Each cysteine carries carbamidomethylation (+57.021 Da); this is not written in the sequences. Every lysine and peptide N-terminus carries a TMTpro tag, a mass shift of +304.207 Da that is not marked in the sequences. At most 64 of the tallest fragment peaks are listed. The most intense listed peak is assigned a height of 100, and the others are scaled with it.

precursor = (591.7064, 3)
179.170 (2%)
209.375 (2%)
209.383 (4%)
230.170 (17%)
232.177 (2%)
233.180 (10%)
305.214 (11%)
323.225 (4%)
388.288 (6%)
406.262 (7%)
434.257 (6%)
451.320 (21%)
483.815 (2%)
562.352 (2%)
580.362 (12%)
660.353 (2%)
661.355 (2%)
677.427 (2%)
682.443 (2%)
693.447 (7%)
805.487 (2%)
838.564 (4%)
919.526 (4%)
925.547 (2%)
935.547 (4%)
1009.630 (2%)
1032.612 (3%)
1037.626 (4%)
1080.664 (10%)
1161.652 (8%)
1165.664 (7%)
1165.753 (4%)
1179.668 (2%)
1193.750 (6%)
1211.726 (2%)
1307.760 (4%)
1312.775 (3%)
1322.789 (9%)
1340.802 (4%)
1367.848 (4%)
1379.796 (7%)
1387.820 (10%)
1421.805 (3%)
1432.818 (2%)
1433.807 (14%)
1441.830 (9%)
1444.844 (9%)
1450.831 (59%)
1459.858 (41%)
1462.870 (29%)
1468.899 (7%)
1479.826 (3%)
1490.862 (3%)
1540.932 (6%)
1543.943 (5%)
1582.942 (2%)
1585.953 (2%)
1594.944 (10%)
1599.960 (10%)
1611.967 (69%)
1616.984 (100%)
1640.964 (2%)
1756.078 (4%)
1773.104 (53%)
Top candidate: TKQNLEK - 90%
Matched intensity: 23%; Bond coverage: 6 of 6; Measured neutral mass: 1772.097 Da; Order not fixed by the main ion series: none
Peak labels:
- y1, 451.320
- y2, 580.362
- y3, 693.447
- y5, 935.547
- y6, 1367.848
- b1, 406.262
- b2, 838.564
- b3++, 483.815
- b4, 1080.664
- b5, 1193.750
- b6, 1322.789
- y2-H2O, 562.352
- a5, 1165.753
- precursor, 1773.104
- whole tag, 305.214

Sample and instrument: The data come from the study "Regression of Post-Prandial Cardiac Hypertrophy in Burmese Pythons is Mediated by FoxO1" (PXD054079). Taxon: Python bivittatus. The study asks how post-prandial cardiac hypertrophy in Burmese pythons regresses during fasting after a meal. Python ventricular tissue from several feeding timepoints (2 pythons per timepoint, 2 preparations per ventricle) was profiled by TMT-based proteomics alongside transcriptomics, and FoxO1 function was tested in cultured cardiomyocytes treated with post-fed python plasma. Experimental condition: material: heart ventricle tissue; mixed: pooled feeding timepoints (TMT multiplex). The sample was digested using trypsin. MS used: Q Exactive HF-X. Fragment peaks have been charge-reduced to 1+ wherever their charge could be determined.